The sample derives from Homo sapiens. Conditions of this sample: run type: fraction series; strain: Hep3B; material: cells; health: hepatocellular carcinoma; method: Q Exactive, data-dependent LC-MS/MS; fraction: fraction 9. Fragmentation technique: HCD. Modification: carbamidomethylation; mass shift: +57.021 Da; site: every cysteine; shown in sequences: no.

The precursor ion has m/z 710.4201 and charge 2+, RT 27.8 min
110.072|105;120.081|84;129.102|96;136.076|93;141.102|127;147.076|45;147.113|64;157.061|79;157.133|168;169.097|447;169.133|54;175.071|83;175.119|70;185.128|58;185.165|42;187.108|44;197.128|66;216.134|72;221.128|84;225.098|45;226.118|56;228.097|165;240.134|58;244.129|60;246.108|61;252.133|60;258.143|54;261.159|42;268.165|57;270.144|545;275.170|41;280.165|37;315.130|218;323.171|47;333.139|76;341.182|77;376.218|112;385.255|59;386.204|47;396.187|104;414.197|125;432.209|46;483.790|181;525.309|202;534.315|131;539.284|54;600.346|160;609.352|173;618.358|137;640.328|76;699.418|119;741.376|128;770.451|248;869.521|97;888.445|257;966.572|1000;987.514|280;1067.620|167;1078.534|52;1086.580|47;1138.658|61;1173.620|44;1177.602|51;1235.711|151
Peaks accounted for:
175.119 y1
385.255 y3
600.346 y5
699.418 y6
770.451 y7
869.521 y8
966.572 y9
483.790 y9(2+)
1067.620 y10
534.315 y10(2+)
1138.658 y11
1235.711 y12
618.358 y12(2+)
185.128 b2
525.309 y10-18(2+)
609.352 y12-18(2+)
157.133 a2
141.102 PA-28 internal
169.097 PA internal
169.133 PV-28 internal
187.108 VS internal
197.128 PV internal
226.118 QP internal
240.134 AVS-18 internal
252.133 PAT-18 internal
258.143 AVS internal
268.165 PVA internal
270.144 PAT internal
386.204 AVSQ internal
Call: AIPATPVAVSQPIR, probability 0.99
Modified residues: none; Molecular formula: C64H110N18O18; Theoretical neutral mass: 1418.8245 Da; Mass error: +0.8 ppm; Protein: Afadin (AFDN, P55196); Residues: 1348-1361; Organism: Homo sapiens